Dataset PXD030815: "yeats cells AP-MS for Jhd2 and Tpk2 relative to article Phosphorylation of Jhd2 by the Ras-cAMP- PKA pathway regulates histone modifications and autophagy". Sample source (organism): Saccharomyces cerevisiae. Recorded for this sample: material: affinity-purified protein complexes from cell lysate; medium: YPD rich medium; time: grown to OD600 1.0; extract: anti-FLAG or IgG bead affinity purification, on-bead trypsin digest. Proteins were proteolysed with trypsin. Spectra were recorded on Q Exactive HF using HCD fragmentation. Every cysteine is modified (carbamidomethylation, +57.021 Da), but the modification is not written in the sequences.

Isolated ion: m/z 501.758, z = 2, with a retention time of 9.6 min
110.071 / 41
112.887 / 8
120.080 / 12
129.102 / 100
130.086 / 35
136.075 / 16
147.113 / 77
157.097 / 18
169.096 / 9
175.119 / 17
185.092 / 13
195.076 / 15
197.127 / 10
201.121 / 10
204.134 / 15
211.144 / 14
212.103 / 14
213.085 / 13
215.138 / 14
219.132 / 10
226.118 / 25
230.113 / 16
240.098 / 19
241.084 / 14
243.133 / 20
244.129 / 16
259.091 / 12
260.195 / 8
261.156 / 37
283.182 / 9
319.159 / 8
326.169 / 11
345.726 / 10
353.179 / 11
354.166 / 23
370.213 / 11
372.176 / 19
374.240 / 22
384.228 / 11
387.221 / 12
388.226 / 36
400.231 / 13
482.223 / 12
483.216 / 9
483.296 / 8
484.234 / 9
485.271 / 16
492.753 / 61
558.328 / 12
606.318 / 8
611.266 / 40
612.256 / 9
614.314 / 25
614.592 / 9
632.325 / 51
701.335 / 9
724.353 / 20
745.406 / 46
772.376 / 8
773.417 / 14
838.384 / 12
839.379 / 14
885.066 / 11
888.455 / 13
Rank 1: QELEELNK
How sure: 50%
Lower-ranked matches: QEIEELNK (prob. 50%)
These differ only by I and L, which have the same mass.
Observed mass: 1001.501 Da
Peak labels (first sequence): 129.10 y1-H2O, 130.09 y1-NH3, 147.11 y1, 215.14 internal EL-CO, 230.11 a2, 240.10 b2-H2O, 241.08 b2-NH3, 243.13 internal EL, 244.13 y2-NH3, 259.09 internal EE, 261.16 y2, 353.18 b3-H2O, 354.17 b3-NH3, 372.18 internal ELE, 374.24 y3, 482.22 b4-H2O, 485.27 y4-H2O, 492.75 precursor-H2O++, 611.27 b5-H2O, 612.26 b5-NH3, 614.31 y5-H2O, 632.33 y5, 724.35 b6-H2O, 745.41 y6, 839.38 b7-NH3